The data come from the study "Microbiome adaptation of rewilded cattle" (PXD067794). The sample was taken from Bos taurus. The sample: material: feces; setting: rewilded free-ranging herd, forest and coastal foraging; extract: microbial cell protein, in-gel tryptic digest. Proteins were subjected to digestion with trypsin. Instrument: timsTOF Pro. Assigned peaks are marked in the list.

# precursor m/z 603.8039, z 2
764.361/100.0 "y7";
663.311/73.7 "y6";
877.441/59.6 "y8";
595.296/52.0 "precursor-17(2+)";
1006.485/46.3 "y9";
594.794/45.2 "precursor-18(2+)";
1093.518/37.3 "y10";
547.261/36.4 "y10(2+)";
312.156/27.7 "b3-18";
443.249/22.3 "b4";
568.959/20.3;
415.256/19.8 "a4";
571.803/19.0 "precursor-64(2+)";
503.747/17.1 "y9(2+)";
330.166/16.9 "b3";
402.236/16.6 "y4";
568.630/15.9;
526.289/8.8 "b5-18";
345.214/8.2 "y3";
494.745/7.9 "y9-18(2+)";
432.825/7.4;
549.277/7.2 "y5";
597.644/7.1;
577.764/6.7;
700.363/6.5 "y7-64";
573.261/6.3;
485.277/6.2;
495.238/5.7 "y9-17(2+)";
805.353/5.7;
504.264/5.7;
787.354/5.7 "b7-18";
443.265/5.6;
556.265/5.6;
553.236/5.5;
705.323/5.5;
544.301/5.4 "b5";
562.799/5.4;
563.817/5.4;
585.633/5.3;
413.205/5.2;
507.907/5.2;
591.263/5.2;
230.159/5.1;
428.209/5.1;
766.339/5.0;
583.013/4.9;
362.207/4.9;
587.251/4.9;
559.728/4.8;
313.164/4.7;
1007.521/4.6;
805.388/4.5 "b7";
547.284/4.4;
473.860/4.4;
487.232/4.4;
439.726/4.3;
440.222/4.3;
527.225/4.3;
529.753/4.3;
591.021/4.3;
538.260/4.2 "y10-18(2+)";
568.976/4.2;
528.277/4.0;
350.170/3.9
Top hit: ISQ(deam)LTNM(ox)GPTK (very strong, 99%)
Calculated mass: 1205.5962 Da
Precursor mass error: -2.4 ppm
Bond coverage: 8 of 10
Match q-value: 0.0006
Protein match: Fibrinogen beta chain (FGB, P02676)
Position in protein: 306-316
Protein's organism: Bos taurus